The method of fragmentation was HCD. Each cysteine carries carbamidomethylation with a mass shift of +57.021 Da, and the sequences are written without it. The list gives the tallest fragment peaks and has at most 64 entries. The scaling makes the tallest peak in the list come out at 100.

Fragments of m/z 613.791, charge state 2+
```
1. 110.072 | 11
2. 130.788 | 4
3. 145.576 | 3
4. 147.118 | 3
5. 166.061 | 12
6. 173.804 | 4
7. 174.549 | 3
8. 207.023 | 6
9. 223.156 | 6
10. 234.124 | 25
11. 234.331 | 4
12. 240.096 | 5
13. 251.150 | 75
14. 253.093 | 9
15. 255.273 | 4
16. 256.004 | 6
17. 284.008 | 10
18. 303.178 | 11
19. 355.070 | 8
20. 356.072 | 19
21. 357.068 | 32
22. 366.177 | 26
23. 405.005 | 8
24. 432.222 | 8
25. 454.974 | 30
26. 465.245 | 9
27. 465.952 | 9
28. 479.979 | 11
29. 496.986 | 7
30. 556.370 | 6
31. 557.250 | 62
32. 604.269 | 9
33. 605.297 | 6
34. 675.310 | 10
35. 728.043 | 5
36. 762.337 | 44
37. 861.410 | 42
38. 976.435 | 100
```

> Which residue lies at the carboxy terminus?
Arginine [R].

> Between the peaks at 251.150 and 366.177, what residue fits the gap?
The match is aspartate (D): gap 115.027, residue mass 115.027.

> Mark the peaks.
y9 at 976.44 | b2 at 251.15 | y10 2+ at 557.25 | y7 at 762.34 | y8 at 861.41 | b3 at 366.18 | y2 at 303.18 | Imm-H at 110.07 | y6 at 675.31 | b4 at 465.25 | y5 at 604.27 | HD internal at 253.09 | y3 at 432.22 | a2 at 223.16

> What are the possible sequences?
1) LHDVSAGDEQR, probability 99%

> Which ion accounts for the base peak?
The identity of the m/z 976.435 peak is y9: the last 9 residues (DVSAGDEQR), charge 1+.